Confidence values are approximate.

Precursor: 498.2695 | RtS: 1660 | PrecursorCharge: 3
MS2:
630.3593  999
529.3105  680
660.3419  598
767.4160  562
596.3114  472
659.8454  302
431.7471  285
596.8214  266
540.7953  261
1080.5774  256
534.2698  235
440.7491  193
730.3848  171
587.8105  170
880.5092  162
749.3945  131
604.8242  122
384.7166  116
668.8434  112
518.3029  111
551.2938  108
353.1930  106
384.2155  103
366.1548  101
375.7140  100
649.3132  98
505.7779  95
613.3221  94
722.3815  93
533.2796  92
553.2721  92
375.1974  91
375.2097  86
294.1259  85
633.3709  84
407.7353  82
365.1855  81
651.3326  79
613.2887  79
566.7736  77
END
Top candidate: [Carbamidomethyl]-VQQAELHTGSLPR (prob. 85%)
PTMs: carbamidomethylation on the N-terminus; Chemical formula: C63H105N21O21; Theoretical neutral mass: 1491.7794 Da; Mass error: +4.9 ppm; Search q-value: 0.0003; Species: Homo sapiens; Neutral mass: 1491.787 Da
Peak annotations: [(630.3593, "y6"), (529.3105, "y5"), (660.3419, "y12-NH3^2"), (767.4160, "y7"), (596.3114, "y11-NH3^2"), (659.8454, "b12^2"), (431.7471, "y8-H2O^2"), (540.7953, "y10^2"), (1080.5774, "y10"), (440.7491, "y8^2"), (880.5092, "y8"), (749.3945, "y7-H2O"), (604.8242, "y11^2"), (668.8434, "y12^2"), (384.2155, "y7^2"), (613.3221, "y6-NH3"), (375.2097, "y7-H2O^2"), (651.3326, "b12-NH3^2"), (613.2887, "b5")]

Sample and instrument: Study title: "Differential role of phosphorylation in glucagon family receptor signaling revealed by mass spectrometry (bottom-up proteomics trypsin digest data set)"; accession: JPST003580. The material is from Homo sapiens. The study asks which C-terminal tail residues of glucagon-family class B1 GPCRs (GCGR, GIPR, GLP-1R) become phosphorylated after agonist stimulation. In this bottom-up dataset, HEK293-derived cells transiently expressing FLAG-tagged GCGR or GIPR were stimulated for 10 min with 1 µM native peptide agonist or DMSO vehicle. In a further GCGR experiment, cells were treated with a biotinylated agonist or antagonist and the receptor was enriched on streptavidin. Receptors were immunoprecipitated or enriched and digested with trypsin for phosphopeptide quantification. The sample was digested using trypsin.